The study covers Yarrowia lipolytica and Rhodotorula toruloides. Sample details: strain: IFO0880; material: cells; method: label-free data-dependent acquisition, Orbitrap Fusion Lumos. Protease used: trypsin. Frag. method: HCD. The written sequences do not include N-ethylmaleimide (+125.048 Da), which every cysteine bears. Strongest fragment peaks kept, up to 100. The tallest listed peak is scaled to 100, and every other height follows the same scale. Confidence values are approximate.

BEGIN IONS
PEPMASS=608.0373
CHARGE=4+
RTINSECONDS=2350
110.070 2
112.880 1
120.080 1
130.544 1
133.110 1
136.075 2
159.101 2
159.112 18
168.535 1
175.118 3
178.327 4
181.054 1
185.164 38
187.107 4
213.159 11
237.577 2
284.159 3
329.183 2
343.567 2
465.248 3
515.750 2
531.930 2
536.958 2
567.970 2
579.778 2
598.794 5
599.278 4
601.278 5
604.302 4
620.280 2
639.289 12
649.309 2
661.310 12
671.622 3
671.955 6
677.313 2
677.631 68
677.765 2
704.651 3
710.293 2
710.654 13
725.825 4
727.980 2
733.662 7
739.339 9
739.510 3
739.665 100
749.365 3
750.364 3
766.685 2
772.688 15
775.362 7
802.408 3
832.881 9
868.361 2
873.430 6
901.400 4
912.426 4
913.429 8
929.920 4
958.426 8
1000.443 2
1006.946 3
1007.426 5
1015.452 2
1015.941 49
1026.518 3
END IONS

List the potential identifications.
LVSVN[Deamidated]GGHDVEYREPGDNVSER
Probability correct: 98%

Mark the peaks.
110.070 imm. H
136.075 imm. Y
159.112 internal-VS-CO
175.118 y1
185.164 a2
187.107 internal-VS
213.159 b2
579.778 y10^2
601.278 y15^3
604.302 y5
620.280 y16^3
639.289 y17^3
661.310 y11^2
677.631 y18^3
710.654 y19^3
725.825 y12^2
739.665 y20^3
772.688 y21^3
775.362 y13^2
832.881 y14^2
901.400 y15^2
913.429 b17^2
929.920 y16^2
958.426 y17^2
1006.946 y18-H2O^2
1007.426 y18-NH3^2
1015.941 y18^2